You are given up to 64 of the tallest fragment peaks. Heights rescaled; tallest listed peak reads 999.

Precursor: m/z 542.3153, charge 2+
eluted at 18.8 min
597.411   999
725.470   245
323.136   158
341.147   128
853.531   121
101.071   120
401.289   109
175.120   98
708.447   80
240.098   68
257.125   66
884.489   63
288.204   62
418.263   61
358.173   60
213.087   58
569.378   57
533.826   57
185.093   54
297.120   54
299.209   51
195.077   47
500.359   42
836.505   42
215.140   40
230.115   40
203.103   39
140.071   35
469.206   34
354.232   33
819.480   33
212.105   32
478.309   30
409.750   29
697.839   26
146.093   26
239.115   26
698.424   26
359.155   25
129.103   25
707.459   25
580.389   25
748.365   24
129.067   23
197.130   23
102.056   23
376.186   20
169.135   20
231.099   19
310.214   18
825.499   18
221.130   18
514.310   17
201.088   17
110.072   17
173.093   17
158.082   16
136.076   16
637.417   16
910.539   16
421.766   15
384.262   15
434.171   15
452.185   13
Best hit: ETQQPVLLR [0.99]
Mods: none
Monoisotopic mass: 1082.6084 Da
Share of listed intensity explained: 67%
Bonds covered: 7 of 8
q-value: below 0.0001
Taxon: Nitratidesulfovibrio vulgaris
Measured neutral mass: 1082.616 Da
Annotated peaks:
597.411   999 = y5
725.470   245 = y6
323.136   158 = none
341.147   128 = b3-H2O
853.531   121 = y7
101.071   120 = immonium Q
401.289   109 = y3
175.120   98 = y1
708.447   80 = y6-NH3
240.098   68 = none
257.125   66 = internal-QQ
884.489   63 = none
288.204   62 = y2
418.263   61 = none
358.173   60 = internal-TQQ
213.087   58 = b2-H2O
569.378   57 = none
533.826   57 = none
185.093   54 = none
297.120   54 = none
299.209   51 = y5^2
195.077   47 = none
500.359   42 = y4
836.505   42 = y7-NH3
215.140   40 = none
230.115   40 = internal-TQ
203.103   39 = a2
140.071   35 = none
469.206   34 = b4-H2O
354.232   33 = none
819.480   33 = none
212.105   32 = internal-TQ-H2O
478.309   30 = none
409.750   29 = none
697.839   26 = none
146.093   26 = none
239.115   26 = none
698.424   26 = none
359.155   25 = b3
129.103   25 = none
707.459   25 = none
580.389   25 = y5-NH3
748.365   24 = none
129.067   23 = none
197.130   23 = internal-PV
102.056   23 = a1
376.186   20 = none
169.135   20 = internal-PV-CO
231.099   19 = b2
310.214   18 = internal-PVL
825.499   18 = none
221.130   18 = none
514.310   17 = none
201.088   17 = none
110.072   17 = none
173.093   17 = none
158.082   16 = none
136.076   16 = none
637.417   16 = none
910.539   16 = none
421.766   15 = none
384.262   15 = y3-NH3
434.171   15 = none
452.185   13 = none

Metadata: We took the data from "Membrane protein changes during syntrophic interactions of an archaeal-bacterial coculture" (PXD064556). The study's record names Nitratidesulfovibrio vulgaris str. Hildenborough and Methanococcus maripaludis S2. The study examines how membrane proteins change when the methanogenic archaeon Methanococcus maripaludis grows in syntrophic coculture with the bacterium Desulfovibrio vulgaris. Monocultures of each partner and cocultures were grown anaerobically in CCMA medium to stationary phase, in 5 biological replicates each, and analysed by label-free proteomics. Conditions of this sample: material: whole cells; medium: CCMA medium, anaerobic, 37 °C; time: stationary phase. The digestion used trypsin. The instrument in this experiment was Orbitrap Exploris 480; ions were fragmented by HCD.